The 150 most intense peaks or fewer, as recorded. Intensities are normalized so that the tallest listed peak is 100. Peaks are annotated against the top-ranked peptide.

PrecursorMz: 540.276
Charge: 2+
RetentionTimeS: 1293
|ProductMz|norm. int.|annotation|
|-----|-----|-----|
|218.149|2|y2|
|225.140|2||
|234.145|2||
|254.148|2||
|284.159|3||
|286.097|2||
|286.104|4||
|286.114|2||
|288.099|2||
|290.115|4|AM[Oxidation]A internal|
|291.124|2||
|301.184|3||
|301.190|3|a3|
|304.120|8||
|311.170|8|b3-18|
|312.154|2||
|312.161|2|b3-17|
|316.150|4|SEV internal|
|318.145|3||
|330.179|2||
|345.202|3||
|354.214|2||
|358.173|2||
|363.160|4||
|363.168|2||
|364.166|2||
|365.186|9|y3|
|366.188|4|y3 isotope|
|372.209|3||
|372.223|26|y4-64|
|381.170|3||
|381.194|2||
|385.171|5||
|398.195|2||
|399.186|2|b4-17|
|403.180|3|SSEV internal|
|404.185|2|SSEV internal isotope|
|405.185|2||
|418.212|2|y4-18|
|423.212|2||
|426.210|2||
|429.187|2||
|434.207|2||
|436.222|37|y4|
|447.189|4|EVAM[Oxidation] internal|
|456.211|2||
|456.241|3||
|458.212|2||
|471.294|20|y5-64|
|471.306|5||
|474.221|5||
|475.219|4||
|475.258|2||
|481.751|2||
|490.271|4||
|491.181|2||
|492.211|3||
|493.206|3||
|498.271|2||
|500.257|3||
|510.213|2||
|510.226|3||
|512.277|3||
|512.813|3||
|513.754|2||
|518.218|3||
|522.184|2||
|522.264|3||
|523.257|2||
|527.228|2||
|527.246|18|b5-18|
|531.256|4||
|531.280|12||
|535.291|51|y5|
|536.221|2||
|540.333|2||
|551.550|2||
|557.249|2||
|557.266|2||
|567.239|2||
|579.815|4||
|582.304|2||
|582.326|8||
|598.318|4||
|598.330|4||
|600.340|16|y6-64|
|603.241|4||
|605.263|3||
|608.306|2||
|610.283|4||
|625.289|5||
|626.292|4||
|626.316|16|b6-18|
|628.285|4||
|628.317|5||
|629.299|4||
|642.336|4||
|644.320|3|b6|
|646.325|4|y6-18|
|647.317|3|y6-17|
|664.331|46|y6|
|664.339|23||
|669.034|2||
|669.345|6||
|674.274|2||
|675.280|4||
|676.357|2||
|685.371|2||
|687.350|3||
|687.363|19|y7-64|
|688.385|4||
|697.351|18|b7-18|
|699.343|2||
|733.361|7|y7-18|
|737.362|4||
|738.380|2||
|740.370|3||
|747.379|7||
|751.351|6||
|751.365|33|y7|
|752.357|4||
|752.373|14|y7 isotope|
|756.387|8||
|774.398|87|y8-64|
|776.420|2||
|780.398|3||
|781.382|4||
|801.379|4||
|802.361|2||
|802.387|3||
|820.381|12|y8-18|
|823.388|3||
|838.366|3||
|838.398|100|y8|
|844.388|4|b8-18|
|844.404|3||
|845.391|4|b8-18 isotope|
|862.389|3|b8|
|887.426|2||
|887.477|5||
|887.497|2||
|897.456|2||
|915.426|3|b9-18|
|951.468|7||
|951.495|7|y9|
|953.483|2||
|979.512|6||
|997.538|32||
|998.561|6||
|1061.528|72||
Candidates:
#1 QISSEVAM[Oxidation]AK, 99%
Modifications: oxidation on M8
Theoretical neutral mass: 1078.5329 Da
Bond coverage: 8 of 9
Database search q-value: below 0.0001
From protein: Trigger factor (D1631_06480, A0A3M7LB21)
Protein positions: 408-417
Species: Chryseobacterium nematophagum
Order not shown by the fragments: A9-K10

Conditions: Source organism: Chryseobacterium nematophagum. Sample conditions: material: culture supernatant (secreted proteins); time: overnight culture; extract: TCA precipitation. Protease used: trypsin. Analysis was carried out on timsTOF HT.